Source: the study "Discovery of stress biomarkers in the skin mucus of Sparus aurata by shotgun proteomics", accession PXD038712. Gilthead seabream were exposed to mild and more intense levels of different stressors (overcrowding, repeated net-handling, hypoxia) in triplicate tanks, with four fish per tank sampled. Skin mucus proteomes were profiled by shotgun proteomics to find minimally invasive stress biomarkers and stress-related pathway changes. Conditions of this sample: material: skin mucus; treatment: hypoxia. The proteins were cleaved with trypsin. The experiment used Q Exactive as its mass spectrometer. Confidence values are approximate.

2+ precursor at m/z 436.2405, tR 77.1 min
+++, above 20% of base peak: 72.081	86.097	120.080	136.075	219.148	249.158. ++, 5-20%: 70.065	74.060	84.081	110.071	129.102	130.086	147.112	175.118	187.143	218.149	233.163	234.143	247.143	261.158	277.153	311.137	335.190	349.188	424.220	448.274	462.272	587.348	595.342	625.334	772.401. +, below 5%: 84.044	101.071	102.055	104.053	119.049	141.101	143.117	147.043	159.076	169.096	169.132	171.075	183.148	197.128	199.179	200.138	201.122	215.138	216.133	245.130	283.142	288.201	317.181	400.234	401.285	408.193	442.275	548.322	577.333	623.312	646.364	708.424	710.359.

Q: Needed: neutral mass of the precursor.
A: The expression (m/z − 1.00728) × 2 evaluates to 870.466 Da.

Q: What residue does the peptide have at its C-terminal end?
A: Lysine, symbol K.

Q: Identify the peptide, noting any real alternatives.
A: VFYLMAK - near certain, 99%

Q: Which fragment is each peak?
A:
* 136.075 = imm. Y
* 72.081 = imm. V
* 120.080 = imm. F
* 86.097 = imm. L/I
* 249.158 = internal-YL-CO
* 219.148 = a2
* 147.112 = y1
* 129.102 = y1-H2O
* 277.153 = internal-YL
* 349.188 = y3
* 218.149 = y2
* 625.334 = y5
* 84.081 = imm. K-NH3
* 462.272 = y4
* 311.137 = internal-FY
* 247.143 = b2
* 130.086 = y1-NH3
* 772.401 = y6
* 424.220 = internal-FYL
* 283.142 = internal-FY-CO
* 408.193 = internal-YLM
* 201.122 = y2-NH3
* 104.053 = imm. M
* 200.138 = y2-H2O
* 245.130 = internal-LM

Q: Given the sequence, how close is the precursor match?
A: The theoretical m/z is 436.2409, which gives an error of -1.0 ppm.

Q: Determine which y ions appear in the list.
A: y1, y2, y3, y4, y5 and y6.